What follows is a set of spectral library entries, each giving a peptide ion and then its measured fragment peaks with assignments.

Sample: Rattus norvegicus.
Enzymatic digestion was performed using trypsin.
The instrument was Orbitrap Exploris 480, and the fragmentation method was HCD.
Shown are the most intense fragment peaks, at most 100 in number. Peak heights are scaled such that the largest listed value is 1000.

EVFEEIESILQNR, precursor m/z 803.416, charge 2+
[
(110.071 325)
(115.087 101)
(120.081 940) = F immonium
(129.102 277)
(130.086 105)
(136.076 282)
(147.113 243)
(159.092 122)
(169.098 73)
(169.134 94)
(173.129 104)
(175.119 161) = y1
(183.113 93)
(183.149 136)
(185.165 71)
(187.144 109)
(197.129 83)
(198.124 102)
(199.180 247) = internal-IL-CO
(200.139 101)
(201.123 545) = a2
(211.109 70) = b2-H2O
(211.145 124)
(215.139 98)
(226.119 260)
(227.176 144) = internal-IL
(228.134 145)
(229.118 411) = b2
(242.151 71) = internal-LQ
(249.125 130) = internal-FE-CO
(259.092 122) = internal-EE
(260.198 68)
(277.119 358) = internal-FE
(280.165 117)
(289.163 139) = y2
(295.140 68)
(298.177 66)
(313.151 77)
(325.156 85)
(358.175 123) = b3-H2O
(376.191 120) = b3
(393.251 66)
(406.162 328) = internal-FEE
(408.224 72)
(411.260 91)
(417.221 231) = y3
(487.218 106) = b4-H2O
(505.232 93) = b4
(530.306 455) = y4
(539.287 85)
(578.347 103)
(591.338 127)
(616.270 101) = b5-H2O
(629.705 216)
(634.270 185) = b5
(643.388 177) = y5
(654.347 78)
(699.751 125)
(701.380 162)
(701.714 126)
(706.462 82)
(722.761 375)
(723.096 145)
(728.765 259)
(730.424 640) = y6
(739.401 92)
(747.367 96) = b6
(757.123 107)
(760.465 165)
(766.470 108)
(794.399 75) = precursor-H2O^2
(841.451 97) = y7-H2O
(850.460 72)
(859.463 1000) = y7
(871.013 71)
(887.513 130)
(893.455 233)
(924.430 136)
(930.063 93)
(936.586 128)
(944.056 381)
(956.550 106)
(972.550 616) = y8
(1002.526 67)
(1036.607 82)
(1037.510 122)
(1049.132 71)
(1083.620 166)
(1084.585 70)
(1091.609 73)
(1092.651 255)
(1101.592 504) = y9
(1116.709 71)
(1122.558 99)
(1140.193 113)
(1149.189 230)
(1155.676 187)
(1181.644 241)
(1230.635 365) = y10
(1377.703 306) = y11
]
Match probability: 99%